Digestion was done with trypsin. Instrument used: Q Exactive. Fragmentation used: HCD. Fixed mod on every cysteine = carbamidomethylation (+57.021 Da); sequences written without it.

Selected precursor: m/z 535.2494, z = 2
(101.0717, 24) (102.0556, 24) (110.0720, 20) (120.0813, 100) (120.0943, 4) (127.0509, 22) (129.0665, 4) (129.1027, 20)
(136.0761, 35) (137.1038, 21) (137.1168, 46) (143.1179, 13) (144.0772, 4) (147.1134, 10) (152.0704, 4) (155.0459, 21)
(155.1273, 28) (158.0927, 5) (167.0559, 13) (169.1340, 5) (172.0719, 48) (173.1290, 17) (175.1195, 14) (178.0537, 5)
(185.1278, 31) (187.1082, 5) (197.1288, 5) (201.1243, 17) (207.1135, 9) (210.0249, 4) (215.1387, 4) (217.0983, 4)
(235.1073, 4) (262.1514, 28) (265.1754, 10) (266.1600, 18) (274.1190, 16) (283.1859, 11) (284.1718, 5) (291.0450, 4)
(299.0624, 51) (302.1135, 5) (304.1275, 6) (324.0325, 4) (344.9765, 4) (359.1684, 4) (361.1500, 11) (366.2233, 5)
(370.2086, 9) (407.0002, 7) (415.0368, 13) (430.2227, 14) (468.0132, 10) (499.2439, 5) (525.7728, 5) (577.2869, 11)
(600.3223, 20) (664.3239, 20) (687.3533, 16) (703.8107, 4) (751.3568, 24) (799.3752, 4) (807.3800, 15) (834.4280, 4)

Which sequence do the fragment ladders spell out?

The precursor ion at m/z 535.2494 carries charge 2+, so its neutral mass is 1068.484 Da.

Stepping through the y ions from the C-terminus, beginning from water plus a proton (19.018):
y1 155.1273: +136.1095 = K(+8.01)
y2 283.1859: +128.0586 = Q
y3 430.2227: +147.0368 = M(+15.99)
y4 577.2869: +147.0642 = F
y5 664.3239: +87.0370 = S
y6 751.3568: +87.0329 = S
Final y -> MH+: 318.13 = unidentified residues

What the steps support is [318.13 Da]SSFM(ox)QK(+8); they leave the rest open.

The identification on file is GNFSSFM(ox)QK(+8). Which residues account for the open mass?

318.13 = GNF (calculated 318.133)
Calculated mass 1068.479 Da; observed 1068.484 Da.

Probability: 0.99
Ions assigned:
- 101.0717: imm(Q)
- 120.0813: imm(F)
- 137.1168: y1-H2O
- 144.0772: a2
- 155.0459: b2-NH3
- 155.1273: y1
- 172.0719: b2
- 265.1754: y2-H2O
- 266.1600: y2-NH3
- 283.1859: y2
- 302.1135: b3-NH3
- 366.2233: y3-CH4SO
- 430.2227: y3
- 577.2869: y4
- 600.3223: y5-CH4SO
- 664.3239: y5
- 687.3533: y6-CH4SO
- 751.3568: y6
- 834.4280: y7-CH4SO